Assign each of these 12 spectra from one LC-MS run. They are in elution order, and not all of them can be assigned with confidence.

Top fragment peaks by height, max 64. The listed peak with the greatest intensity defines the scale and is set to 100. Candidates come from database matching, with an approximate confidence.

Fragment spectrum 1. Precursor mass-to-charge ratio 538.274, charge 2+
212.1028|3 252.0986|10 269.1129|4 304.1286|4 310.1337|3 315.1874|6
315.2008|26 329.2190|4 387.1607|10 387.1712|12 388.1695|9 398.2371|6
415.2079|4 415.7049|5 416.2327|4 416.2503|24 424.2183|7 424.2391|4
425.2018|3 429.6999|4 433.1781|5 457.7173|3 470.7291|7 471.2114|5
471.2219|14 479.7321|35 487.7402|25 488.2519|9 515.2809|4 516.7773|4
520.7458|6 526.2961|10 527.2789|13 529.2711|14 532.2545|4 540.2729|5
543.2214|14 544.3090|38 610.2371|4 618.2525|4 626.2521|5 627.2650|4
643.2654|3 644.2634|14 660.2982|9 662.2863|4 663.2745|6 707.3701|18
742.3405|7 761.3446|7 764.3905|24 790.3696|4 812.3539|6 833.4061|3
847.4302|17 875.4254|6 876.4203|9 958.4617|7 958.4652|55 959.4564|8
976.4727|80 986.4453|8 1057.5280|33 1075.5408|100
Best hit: VET(-h2o)GYQTPAK, probability 0.90
Assignments: 315.20 is y_3+, 416.25 is y_4+, 544.31 is y_5+, 707.37 is y_6+, 764.39 is y_7+, 847.43 is y_8+, 424.22 is y_8++, 976.47 is y_9+, 660.30 is b_6+, 761.34 is b_7+, 398.24 is y_4-H2O+, 526.30 is y_5-H2O+, 527.28 is y_5-NH3+, 415.70 is y_8-NH3++, 958.46 is y_9-H2O+, 479.73 is y_9-H2O++, 643.27 is b_6-NH3+, 529.27 is precursor-H2O++, 1075.54 is precursor+, 304.13 is int. T(-h2o)GY

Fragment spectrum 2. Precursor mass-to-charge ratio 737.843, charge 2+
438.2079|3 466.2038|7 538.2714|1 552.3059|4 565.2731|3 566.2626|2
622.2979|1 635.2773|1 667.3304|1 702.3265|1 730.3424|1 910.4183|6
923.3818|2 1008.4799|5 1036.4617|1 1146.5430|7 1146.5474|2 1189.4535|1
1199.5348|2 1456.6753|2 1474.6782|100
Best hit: AGAEHVGADDLYEK, probability 0.99
Assignments: 552.31 is y_4+, 667.33 is y_5+, 910.42 is y_8+, 1146.54 is y_10+, 702.33 is y_13++, 466.20 is b_5+, 565.27 is b_6+, 622.30 is b_7+, 923.38 is b_10+, 1036.46 is b_11+, 1199.53 is b_12+, 438.21 is a_5+, 1008.48 is a_11+, 1474.68 is precursor+

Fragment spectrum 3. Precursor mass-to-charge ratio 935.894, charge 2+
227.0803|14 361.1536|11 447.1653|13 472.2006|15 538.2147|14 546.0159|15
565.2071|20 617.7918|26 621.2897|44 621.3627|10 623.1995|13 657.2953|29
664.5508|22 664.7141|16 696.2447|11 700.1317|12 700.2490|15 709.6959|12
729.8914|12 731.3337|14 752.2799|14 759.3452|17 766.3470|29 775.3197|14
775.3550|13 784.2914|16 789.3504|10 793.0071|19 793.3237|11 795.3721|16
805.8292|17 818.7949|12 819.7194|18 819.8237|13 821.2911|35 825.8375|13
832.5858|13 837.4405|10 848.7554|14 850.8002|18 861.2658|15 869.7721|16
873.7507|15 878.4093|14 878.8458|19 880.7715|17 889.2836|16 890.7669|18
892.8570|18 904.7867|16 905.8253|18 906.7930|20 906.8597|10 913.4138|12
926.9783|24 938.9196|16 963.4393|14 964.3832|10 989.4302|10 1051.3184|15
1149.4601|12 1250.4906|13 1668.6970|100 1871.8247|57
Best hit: no confident match

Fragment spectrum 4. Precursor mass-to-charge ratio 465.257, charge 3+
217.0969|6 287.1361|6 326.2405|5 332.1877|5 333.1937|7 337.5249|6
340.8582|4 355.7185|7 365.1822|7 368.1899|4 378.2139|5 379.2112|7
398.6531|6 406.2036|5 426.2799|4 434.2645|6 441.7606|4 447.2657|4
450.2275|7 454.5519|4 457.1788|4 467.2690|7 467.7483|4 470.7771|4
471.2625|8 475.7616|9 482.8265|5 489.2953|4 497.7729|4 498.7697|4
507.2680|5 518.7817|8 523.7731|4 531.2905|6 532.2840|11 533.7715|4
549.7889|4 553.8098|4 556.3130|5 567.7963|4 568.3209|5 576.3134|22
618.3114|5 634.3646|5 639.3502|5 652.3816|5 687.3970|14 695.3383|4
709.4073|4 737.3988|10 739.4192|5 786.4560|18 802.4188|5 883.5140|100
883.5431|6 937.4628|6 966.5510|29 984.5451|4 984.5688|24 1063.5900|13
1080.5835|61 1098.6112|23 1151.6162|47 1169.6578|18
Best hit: unknown

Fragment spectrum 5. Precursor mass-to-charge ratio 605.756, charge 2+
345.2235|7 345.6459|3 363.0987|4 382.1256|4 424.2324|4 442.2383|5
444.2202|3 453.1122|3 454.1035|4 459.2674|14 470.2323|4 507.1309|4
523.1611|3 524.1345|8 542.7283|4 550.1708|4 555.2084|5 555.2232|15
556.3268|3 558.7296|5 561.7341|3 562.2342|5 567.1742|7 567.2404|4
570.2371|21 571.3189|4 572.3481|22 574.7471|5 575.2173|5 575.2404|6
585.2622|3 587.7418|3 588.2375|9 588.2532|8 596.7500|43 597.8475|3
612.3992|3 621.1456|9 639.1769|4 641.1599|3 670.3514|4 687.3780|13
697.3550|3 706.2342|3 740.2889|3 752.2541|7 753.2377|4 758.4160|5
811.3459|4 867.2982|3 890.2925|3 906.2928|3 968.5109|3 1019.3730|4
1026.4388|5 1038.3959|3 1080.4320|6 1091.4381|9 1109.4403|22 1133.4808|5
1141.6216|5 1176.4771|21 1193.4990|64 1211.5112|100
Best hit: QGVDADINGLR and an iron(III) ion in place of three protons (+52.911 Da), position not fixed by the fragments, probability 0.90
Assignments: 345.22 is y_3+, 459.27 is y_4+, 572.35 is y_5+, 687.38 is y_6+, 758.42 is y_7+, 524.13 is b_5+, 752.25 is b_7+, 442.24 is y_4-NH3+, 670.35 is y_6-NH3+, 621.15 is b_6-H2O+, 906.29 is b_9-NH3+, 1019.37 is b_10-NH3+, 596.75 is precursor-H2O++

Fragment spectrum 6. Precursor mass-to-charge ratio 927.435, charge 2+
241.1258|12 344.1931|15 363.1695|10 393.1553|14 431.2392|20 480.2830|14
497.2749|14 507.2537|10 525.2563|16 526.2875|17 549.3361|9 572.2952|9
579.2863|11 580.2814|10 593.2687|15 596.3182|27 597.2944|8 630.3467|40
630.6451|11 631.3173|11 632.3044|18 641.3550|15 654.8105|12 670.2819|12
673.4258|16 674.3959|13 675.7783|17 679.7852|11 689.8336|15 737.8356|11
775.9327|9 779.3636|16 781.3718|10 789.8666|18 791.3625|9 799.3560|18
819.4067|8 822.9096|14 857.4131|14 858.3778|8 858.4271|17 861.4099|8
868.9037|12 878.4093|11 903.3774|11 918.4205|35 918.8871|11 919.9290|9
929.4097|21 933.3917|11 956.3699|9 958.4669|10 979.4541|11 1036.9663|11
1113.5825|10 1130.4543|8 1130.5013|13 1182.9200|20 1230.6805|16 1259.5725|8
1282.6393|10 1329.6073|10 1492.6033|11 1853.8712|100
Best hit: FLTYAQGDTPEAEQQR, probability 0.90
Assignments: 431.24 is y_3+, 631.32 is y_5+, 857.41 is y_7+, 958.47 is y_8+, 1130.50 is y_10+, 1329.61 is y_12+, 596.32 is b_5+, 737.84 is y_13-H2O++, 344.19 is b_3-H2O+, 507.25 is b_4-H2O+, 878.41 is b_8-H2O+, 979.45 is b_9-H2O+, 918.42 is precursor-H2O++, 1853.87 is precursor+, 363.17 is int. YAQ

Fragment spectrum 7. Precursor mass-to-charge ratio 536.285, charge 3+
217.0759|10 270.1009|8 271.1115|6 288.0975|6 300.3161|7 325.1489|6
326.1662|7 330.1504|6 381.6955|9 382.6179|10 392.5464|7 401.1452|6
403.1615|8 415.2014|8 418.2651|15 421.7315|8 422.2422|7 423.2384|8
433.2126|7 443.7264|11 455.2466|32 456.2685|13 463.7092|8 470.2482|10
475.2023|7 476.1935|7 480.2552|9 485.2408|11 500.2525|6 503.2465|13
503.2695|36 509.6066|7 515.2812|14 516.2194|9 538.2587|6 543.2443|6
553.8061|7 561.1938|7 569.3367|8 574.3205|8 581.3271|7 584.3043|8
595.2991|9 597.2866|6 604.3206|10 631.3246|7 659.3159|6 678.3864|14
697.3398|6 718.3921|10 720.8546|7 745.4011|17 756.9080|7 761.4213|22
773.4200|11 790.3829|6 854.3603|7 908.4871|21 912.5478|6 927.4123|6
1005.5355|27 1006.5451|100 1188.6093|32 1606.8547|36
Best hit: SKADTVPFT(-h2o)PYATVK, probability 0.90
Assignments: 418.27 is y_4+, 581.33 is y_5+, 678.39 is y_6+, 761.42 is y_7+, 908.49 is y_8+, 1005.54 is y_9+, 503.27 is y_9++, 503.25 is b_5+, 595.30 is b_11++, 1188.61 is y_11-NH3+, 485.24 is b_5-H2O+, 584.30 is b_6-H2O+, 415.20 is b_8-NH3++, 1606.85 is precursor+, 659.32 is int. PFT(-h2o)PYA

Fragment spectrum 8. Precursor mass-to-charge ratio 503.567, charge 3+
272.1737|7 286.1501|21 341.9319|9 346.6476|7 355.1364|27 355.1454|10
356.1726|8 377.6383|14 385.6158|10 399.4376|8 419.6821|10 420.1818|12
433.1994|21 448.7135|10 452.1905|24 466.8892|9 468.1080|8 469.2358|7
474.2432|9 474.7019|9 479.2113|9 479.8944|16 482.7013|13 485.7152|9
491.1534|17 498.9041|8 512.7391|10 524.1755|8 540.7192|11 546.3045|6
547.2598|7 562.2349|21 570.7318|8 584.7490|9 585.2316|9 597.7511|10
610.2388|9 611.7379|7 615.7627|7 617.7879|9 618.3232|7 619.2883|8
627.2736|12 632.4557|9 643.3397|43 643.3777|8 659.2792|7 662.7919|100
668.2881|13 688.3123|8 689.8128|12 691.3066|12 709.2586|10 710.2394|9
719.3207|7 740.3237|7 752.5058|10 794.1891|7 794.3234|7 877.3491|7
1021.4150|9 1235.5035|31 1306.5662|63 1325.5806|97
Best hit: AIANDETLPLEER with a calcium ion in place of two protons (+37.947 Da); the site is not settled, probability 0.90
Assignments: 433.20 is y_3+, 643.34 is y_5+, 512.74 is y_8++, 627.27 is y_10++, 662.79 is y_11++, 719.32 is y_12++, 286.15 is y_2-H2O+, 1235.50 is y_10-H2O+, 1306.57 is y_11-H2O+, 468.11 is int. ANDE(ca)

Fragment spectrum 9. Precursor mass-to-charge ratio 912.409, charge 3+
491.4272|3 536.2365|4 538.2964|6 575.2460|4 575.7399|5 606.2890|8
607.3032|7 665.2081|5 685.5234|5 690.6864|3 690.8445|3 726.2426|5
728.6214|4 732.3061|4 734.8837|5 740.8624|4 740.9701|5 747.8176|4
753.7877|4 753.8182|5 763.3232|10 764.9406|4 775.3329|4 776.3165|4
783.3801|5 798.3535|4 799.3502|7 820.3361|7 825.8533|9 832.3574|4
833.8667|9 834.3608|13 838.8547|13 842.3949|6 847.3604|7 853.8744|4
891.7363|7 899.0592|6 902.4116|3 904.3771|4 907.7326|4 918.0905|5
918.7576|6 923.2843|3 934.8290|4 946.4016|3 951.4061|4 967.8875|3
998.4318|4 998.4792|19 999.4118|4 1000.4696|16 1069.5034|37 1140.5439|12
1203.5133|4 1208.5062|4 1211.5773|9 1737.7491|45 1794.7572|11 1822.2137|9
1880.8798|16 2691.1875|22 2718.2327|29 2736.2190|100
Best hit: VDVNQGTTDVDSPTAAAAGGTMNYVTR and an aluminium ion in place of three protons (+23.958 Da), position not fixed by the fragments, probability 0.40
Assignments: 538.30 is y_4+, 783.38 is y_6+, 998.48 is y_9+, 1069.50 is y_10+, 1140.54 is y_11+, 1211.58 is y_12+, 606.29 is y_12++, 740.86 is y_15++, 853.87 is y_17++, 1737.75 is b_18+, 1794.76 is b_19+, 798.35 is b_8-NH3+

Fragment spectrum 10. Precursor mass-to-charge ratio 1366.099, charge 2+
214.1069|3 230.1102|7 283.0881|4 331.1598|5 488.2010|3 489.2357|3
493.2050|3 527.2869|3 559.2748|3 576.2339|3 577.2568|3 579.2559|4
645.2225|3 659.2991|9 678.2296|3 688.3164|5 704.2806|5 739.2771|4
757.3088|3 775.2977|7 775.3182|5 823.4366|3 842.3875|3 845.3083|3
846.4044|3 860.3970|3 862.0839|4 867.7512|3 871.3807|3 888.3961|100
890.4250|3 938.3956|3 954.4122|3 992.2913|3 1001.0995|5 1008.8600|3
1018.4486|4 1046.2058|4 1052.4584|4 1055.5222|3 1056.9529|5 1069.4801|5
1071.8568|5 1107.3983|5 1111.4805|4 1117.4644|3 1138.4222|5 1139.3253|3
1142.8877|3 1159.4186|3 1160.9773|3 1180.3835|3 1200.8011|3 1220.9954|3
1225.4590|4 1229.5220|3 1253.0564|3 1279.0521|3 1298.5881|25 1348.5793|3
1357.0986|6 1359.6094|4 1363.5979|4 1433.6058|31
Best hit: EATGESEALPDFDAPPSEPNTSSATPN, probability 0.90
Assignments: 230.11 is y_2+, 331.16 is y_3+, 489.24 is y_5+, 1298.59 is y_13+, 488.20 is b_5+, 704.28 is b_7+, 775.32 is b_8+, 888.40 is b_9+, 1433.61 is b_14+, 659.30 is y_7-H2O+, 871.38 is y_9-NH3+, 757.31 is b_8-H2O+, 1229.52 is b_12-H2O+, 860.40 is a_9+, 1357.10 is precursor-H2O++

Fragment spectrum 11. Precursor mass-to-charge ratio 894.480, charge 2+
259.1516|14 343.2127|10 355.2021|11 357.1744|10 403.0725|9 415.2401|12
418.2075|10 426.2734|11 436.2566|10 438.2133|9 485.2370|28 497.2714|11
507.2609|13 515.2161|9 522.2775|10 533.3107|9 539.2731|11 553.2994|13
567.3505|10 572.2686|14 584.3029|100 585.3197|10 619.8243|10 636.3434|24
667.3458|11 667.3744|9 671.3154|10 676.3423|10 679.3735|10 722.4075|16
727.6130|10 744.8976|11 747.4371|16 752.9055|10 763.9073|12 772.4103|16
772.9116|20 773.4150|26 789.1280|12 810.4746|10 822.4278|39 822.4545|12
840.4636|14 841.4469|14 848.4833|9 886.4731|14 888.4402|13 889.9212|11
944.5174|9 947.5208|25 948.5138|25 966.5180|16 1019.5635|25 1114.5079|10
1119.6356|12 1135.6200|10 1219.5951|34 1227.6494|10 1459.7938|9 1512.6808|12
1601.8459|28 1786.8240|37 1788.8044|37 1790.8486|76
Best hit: GLGDAAVPATIPAPVEAAPA, probability 0.70
Assignments: 822.43 is y_9+, 485.24 is b_6+, 584.30 is b_7+, 966.52 is b_11+, 1459.79 is b_16+, 1601.85 is b_18+, 539.27 is y_6-H2O+, 636.34 is y_7-H2O+, 948.51 is b_11-H2O+, 357.17 is int. LGDA

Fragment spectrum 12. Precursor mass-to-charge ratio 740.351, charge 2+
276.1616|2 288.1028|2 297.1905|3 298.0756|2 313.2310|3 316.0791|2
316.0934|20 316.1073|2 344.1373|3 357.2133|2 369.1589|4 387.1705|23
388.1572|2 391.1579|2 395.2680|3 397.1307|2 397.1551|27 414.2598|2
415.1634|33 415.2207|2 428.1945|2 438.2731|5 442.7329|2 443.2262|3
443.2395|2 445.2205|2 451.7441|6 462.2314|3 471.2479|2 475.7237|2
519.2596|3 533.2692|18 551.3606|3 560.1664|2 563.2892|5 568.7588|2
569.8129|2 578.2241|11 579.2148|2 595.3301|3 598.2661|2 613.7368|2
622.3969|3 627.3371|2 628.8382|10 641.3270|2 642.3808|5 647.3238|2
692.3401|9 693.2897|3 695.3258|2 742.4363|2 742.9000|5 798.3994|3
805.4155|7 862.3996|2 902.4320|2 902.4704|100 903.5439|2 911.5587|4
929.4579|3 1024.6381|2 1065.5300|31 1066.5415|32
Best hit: C(pyrocam)ATVYPIETWTR, probability 0.70
Assignments: 276.16 is y_2+, 563.29 is y_4+, 692.34 is y_5+, 805.42 is y_6+, 902.47 is y_7+, 451.74 is y_7++, 1065.53 is y_8+, 533.27 is y_8++, 316.09 is b_3+, 415.16 is b_4+, 578.22 is b_5+, 445.22 is y_3-NH3+, 442.73 is y_7-H2O++, 443.23 is y_7-NH3++, 397.16 is b_4-H2O+, 288.10 is a_3+, 387.17 is a_4+, 1066.54 is y_8+ isotope

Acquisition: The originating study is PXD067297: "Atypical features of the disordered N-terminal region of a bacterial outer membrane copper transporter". The material is from Caulobacter vibrioides NA1000. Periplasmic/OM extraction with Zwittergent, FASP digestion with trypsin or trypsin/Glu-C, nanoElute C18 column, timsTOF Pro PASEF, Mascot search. Recorded for this sample: strain: NA1000; medium: PYE. Digestion protease: trypsin. The peptides were measured on timsTOF Pro.